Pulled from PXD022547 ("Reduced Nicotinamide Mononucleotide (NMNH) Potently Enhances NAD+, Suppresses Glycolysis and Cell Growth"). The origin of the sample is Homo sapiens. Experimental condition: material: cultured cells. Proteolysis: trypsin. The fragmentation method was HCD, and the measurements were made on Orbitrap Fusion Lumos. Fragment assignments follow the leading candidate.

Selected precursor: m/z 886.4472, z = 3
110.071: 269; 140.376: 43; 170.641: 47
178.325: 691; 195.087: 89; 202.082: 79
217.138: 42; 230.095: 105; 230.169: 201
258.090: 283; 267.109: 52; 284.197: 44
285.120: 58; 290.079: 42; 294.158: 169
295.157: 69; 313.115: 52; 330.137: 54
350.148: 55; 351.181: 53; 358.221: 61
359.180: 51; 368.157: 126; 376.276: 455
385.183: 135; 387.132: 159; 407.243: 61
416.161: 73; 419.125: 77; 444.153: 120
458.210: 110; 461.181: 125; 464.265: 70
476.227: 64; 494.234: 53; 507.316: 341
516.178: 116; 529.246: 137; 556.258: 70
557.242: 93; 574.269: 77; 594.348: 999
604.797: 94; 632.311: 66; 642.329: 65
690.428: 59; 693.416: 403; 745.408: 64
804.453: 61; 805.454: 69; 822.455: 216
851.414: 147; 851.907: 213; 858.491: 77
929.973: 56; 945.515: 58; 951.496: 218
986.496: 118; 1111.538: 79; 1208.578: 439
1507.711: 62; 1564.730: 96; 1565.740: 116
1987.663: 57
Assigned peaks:
* 376.28 = y(1) +K(+229.16)
* 507.32 = y(2) +M
* 594.35 = y(3) +S
* 693.42 = y(4) +V
* 822.46 = y(5) +E
* 951.50 = y(6) +E
* 1111.54 = y(7) +C(+57.02)
* 1208.58 = y(8) +P
* 604.80 = y(8)^2
* 1507.71 = y(11) +PTT
* 1564.73 = y(12) +G
* 851.41 = y(13)^2 +H
* 330.14 = b(4)
* 461.18 = b(5) +M
* 574.27 = b(6) +L
* 804.45 = y(5)-18
* 313.12 = b(4)-17
* 444.15 = b(5)-17
* 556.26 = b(6)-18
* 557.24 = b(6)-17
* 195.09 = internal-HG
* 202.08 = internal-SN
* 230.10 = internal-PC(+57.02)-28
* 258.09 = internal-PC(+57.02)
* 284.20 = internal-LIG
* 290.08 = internal-C(+57.02)E
* 294.16 = internal-GVH
* 387.13 = internal-PC(+57.02)E
* 407.24 = internal-IGVH
* 419.13 = internal-C(+57.02)EE
* 516.18 = internal-PC(+57.02)EE
* 110.07 = immonium H
* 230.17 = intact tag
* 1565.74 = y(12)+i
Rank 1: AGSNMLLIGVHGPTTPC(+57.02)EEVSMK(+229.16) [0.99]
Modifications: carbamidomethylation on C17 and a TMT 6/10/11-plex tag on K23
Mass error: -1.1 ppm
Matched intensity: 68%
Bonds covered: 14 of 22
Source protein: Filamin-B (FLNB, O75369)
Taxon: Homo sapiens
Measured neutral mass: 2656.320 Da
Residues the ladder does not order: A1-N4, L7-V10, P13-T15